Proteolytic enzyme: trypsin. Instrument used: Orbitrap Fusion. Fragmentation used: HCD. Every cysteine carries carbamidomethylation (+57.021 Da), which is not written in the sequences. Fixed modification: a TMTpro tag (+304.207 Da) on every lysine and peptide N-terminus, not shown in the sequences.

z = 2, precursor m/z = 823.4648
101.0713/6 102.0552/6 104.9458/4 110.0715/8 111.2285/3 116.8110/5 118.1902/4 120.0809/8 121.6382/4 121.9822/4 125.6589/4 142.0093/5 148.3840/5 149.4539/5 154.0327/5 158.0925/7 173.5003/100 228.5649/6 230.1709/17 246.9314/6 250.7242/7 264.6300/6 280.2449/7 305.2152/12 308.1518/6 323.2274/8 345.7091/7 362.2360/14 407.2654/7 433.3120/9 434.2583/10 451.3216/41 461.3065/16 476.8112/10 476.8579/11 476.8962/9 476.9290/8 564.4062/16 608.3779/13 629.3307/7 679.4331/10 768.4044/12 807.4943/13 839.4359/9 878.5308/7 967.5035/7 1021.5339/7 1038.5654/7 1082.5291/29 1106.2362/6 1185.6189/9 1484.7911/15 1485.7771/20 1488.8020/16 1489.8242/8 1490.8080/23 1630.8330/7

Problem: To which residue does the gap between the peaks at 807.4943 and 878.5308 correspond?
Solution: Observed 71.0365, residue mass 71.0371, matched to alanine (A).

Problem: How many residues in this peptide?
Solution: It contains 10 residues.

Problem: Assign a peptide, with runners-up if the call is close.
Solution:
1) GVFCAGADLK 0.99

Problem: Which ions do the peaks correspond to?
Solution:
120.08	Imm-F
305.22	whole tag
362.24	b1
433.31	a2
451.32	y1
461.31	b2
564.41	y2
608.38	b3
679.43	y3
768.40	b4
807.49	y5
839.44	b5
878.53	y6
967.50	b7
1021.53	y7-NH3
1038.57	y7
1082.53	b8
1185.62	y8

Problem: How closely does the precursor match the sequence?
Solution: Compared with the calculated m/z (823.4650), the error amounts to -0.2 ppm.

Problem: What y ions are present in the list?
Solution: y1, y2, y3, y5, y6, y7 and y8.

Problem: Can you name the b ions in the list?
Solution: b1, b2, b3, b4, b5, b7 and b8.